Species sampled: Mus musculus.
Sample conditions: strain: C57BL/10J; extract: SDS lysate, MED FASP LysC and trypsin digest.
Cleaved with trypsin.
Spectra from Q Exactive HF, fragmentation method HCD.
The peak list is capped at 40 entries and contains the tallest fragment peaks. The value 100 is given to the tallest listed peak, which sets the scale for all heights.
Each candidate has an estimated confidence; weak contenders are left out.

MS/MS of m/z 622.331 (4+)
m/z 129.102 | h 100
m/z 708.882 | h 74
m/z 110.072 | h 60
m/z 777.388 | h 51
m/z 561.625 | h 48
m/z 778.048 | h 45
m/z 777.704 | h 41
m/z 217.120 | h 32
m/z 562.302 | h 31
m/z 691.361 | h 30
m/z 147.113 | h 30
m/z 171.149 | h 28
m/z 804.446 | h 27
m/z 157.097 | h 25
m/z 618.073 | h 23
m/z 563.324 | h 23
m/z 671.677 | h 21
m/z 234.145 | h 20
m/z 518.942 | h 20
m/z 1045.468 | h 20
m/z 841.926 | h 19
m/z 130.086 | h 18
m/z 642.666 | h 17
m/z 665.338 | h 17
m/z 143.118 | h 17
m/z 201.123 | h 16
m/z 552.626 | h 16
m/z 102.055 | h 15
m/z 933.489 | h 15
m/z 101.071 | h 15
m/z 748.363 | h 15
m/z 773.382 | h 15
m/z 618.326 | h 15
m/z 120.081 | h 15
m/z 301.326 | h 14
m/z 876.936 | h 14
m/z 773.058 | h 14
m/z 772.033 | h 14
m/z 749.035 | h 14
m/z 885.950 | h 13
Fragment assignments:
mz,ion
147.11,y1
234.15,y2
691.36,y6
804.45,y7
933.49,y8
563.32,b9^2
708.88,b11^2
841.93,b13^2
561.63,b13^3
129.10,y1-18
130.09,y1-17
217.12,y2-17
618.07,prec-17^4
101.07,imm Q
102.06,imm E
110.07,imm H
618.33,prec-17^4 M+1
Rank 1: TQIERLRLDYQHEIESLQSK (good, 90%)
Modified residues: none
Elemental formula: C107H176N32O36
Calculated mass: 2485.2925 Da
Share of listed intensity explained: 54%
Cleavages seen: 7 of 19
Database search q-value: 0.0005
From protein: CAP-Gly domain-containing linker protein 1 (Clip1, Q922J3)
Location: 614-633
Species: Mus musculus